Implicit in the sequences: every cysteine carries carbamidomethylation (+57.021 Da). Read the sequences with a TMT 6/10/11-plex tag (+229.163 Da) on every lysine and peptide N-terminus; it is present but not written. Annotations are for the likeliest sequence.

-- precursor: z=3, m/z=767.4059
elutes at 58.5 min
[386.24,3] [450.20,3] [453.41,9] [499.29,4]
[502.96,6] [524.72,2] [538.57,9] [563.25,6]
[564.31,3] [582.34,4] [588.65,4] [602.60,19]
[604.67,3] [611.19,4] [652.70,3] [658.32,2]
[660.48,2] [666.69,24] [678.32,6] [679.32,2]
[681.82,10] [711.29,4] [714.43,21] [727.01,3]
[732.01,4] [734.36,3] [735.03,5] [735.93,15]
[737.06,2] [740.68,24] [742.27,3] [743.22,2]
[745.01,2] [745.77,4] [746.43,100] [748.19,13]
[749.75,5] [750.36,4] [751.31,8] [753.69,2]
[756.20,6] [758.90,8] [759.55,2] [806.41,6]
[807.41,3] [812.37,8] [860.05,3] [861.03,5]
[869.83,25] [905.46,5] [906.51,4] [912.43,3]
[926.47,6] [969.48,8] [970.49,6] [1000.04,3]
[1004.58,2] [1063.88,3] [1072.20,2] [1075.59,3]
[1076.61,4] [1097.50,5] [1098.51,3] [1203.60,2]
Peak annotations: 386.24 b1+ | 450.20 y3+ | 453.41 b6++ | 538.57 b8++ | 563.25 y4+ | 582.34 b3+ | 602.60 b9++ | 666.69 b10++ | 678.32 y5+ | 748.19 b11++ | 806.41 y6+ | 807.41 y6+ 13C | 860.05 y14++ | 869.83 b13++ | 905.46 b6+ | 969.48 y7+ | 970.49 y7+ 13C | 1004.58 b7+ | 1075.59 b8+ | 1097.50 y8+ | 1098.51 y8+ 13C
ID: RPVPPEVAQQYQDIM(ox)QR
Confidence in the match: 0.99
Modifications: oxidation on M15
Precursor mass error: +0.6 ppm
Backbone bonds with an ion: 11 of 16
Protein: Coiled-coil and C2 domain-containing protein 1A (CC2D1A, Q6P1N0)
Residues: 870-886
Taxon: Homo sapiens
Order taken from the database: P2-V3, P4-E6, M15-R17

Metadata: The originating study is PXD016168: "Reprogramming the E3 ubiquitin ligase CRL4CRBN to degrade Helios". Sample species: Homo sapiens. Experimental condition: run type: fraction series; strain: Jurkat; material: cells; health: T-cell acute lymphoblastic leukemia cell line; time: 4 hours; tmt channels: vehicle (DMSO) x3, ALV1 1 µM, ALV2 1 µM; fraction: 1. Enzyme used for proteolysis: trypsin. Instrument: Orbitrap Fusion Lumos, CID. Expect fragment mass errors of up to 0.5 m/z.